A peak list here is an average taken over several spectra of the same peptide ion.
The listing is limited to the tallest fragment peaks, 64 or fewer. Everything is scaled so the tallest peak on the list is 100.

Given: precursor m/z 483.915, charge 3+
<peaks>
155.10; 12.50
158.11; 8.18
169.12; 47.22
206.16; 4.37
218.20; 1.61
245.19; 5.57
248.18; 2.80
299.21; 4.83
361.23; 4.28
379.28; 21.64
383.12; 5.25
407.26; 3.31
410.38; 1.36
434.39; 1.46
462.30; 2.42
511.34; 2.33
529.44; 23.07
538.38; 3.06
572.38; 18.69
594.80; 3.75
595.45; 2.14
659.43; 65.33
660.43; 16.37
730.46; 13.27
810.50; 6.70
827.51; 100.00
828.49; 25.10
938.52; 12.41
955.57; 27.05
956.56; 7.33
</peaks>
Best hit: IMLHQPASAYYR (99%)
Modified residues: none
Monoisotopic mass: 1448.7235 Da
Intensity explained: 69%
Source protein: ATP-dependent Clp protease proteolytic subunit (clpP, P26567)
Protein positions: 123-134
Protein's organism: Zea mays
Stretches of unproven order: I1-M2, L3-H4, A9-R12
Peak annotations: y4+ = 572.38 | y5+ +S = 659.43 | y6+ +A = 730.46 | y7+ +P = 827.51 | y8+ +Q = 955.57 | b2+ +IM = 245.19 | b4++ +LH = 248.18 | y1-NH3+ = 158.11 | y7-NH3+ = 810.50 | y8-NH3+ = 938.52 | a5+ = 595.45 | y5+ isotope = 660.43 | y7+ isotope = 828.49 | y8+ isotope = 956.56

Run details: The sample material stems from Zea mays. Fragmentation type: HCD. The fragment scans are low resolution (about ±0.5 m/z).